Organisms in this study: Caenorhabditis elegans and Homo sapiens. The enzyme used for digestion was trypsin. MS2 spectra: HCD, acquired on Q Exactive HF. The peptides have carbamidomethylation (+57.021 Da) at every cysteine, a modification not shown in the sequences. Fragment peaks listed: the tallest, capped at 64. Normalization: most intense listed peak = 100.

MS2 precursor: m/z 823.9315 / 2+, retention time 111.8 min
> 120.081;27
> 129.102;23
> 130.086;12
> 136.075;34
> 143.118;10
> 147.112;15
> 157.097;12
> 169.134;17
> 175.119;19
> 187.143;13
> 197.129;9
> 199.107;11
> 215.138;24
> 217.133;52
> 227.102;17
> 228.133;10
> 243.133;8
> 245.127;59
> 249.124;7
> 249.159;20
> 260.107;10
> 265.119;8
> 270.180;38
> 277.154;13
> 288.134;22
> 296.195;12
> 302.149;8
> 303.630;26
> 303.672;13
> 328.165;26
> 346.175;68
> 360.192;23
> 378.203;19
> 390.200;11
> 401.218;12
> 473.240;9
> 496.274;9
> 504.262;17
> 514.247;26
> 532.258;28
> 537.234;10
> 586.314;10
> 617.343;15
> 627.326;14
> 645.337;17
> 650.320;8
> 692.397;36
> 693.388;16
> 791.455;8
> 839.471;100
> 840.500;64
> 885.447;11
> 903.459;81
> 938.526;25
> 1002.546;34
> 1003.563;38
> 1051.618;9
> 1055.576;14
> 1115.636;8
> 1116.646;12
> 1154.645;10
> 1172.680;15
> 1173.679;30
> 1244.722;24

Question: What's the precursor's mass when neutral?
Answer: That works out to 1645.848 Da: (m/z − 1.00728) × 2.

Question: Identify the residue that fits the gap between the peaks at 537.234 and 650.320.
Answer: Measured gap 113.086 versus residue mass 113.084: a match to leucine or isoleucine (L/I).

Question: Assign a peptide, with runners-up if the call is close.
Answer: PFTWIVPGVLM(+15.99)GGEK
Probability correct: 0.99

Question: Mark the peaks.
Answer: y1 +K at 147.112, y4 +GGE at 390.200, y5 +M(+15.99) at 537.234, y6 +L at 650.320, y9 +PGV at 903.459, y10 +V at 1002.546, b2 +PF at 245.127, b3 +T at 346.175, b4 +W at 532.258, b5 +I at 645.337, y1-H2O at 129.102, y1-NH3 at 130.086, y9-H2O at 885.447, y10-CH4SO at 938.526, y11-CH4SO at 1051.618, b3-H2O at 328.165, b4-H2O at 514.247, b5-H2O at 627.326, a2 at 217.133, a4 at 504.262, a5 at 617.343, internal-GVL at 270.180, internal-TWI at 401.218, imm. F at 120.081

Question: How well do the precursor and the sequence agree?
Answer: A theoretical m/z of 823.9342 puts the error at -3.2 ppm.

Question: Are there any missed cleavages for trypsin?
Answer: It has none.

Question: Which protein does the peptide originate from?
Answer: ATP-dependent DNA helicase DDX31 (DDX31, Q9H8H2, Homo sapiens), residues 331 to 345.

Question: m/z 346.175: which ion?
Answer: The identity of the m/z 346.175 peak is b3: the first 3 residues (PFT), charge 1+.